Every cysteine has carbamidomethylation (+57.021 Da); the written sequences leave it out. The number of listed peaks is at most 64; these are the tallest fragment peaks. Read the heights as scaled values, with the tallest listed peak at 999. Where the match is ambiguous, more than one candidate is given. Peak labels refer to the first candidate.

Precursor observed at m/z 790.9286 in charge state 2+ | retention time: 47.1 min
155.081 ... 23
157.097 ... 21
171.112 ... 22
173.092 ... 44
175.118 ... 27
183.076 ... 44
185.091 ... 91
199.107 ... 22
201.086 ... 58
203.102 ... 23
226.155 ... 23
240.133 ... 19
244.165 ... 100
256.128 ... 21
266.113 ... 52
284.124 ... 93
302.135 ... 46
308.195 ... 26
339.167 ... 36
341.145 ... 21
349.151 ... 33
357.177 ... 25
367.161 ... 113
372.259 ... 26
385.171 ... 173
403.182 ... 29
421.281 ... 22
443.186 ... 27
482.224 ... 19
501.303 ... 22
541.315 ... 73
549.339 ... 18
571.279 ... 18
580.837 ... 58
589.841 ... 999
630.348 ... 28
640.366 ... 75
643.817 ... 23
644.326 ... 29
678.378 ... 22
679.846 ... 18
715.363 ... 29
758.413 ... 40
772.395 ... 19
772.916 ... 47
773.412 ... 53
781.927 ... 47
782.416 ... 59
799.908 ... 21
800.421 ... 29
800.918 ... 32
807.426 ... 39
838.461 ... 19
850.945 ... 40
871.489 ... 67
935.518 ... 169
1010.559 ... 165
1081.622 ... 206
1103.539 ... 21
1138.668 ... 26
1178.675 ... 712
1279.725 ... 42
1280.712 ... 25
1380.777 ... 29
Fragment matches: 244.165: y2 +PK, 372.259: y3 +K, 501.303: y4 +E, 630.348: y5 +E, 871.489: y7 +IQ, 1081.622: y9 +PI, 541.315: y9²⁺, 1178.675: y10 +P, 589.841: y10²⁺, 1279.725: y11 +T, 640.366: y11²⁺, 1380.777: y12 +T, 201.086: b2 +EA, 302.135: b3 +T, 403.182: b4 +T, 226.155: y2-H2O, 580.837: y10-H2O²⁺, 183.076: b2-H2O, 284.124: b3-H2O, 385.171: b4-H2O, 482.224: b5-H2O, 173.092: a2, 781.927: precursor-H2O²⁺, 782.416: precursor-NH3²⁺, 171.112: internal TP-CO, 185.091: internal TT-H2O, 199.107: internal TP, 203.102: internal TT, 308.195: internal PPI, 421.281: internal PPII, 549.339: internal PPIIQ, 678.378: internal PPIIQE
Plausible peptides: {"EATTPPIIQEEKPK": "near certain"}
Theoretical neutral mass: 1579.8457 Da
Mass error: -2.0 ppm
Share of listed intensity explained: 72%
Precursor neutral mass: 1579.843 Da

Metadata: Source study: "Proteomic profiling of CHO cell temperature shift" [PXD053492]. Sampled organism(s): Cricetulus griseus. Cells were lysed in RIPA buffer with sonication, then digested with trypsin by semi-automated SP3. Peptides were separated by nano C18 reversed-phase LC with a 150 min gradient and analysed by Orbitrap DDA (top 20 HCD) in positive mode. Experimental condition: strain: CHO-K1 (monoclonal antibody producing); material: cells; medium: SFM-II; treatment: 37 °C (no shift). Enzyme used for proteolysis: trypsin. Mass spectrometer Orbitrap Eclipse, fragmentation HCD.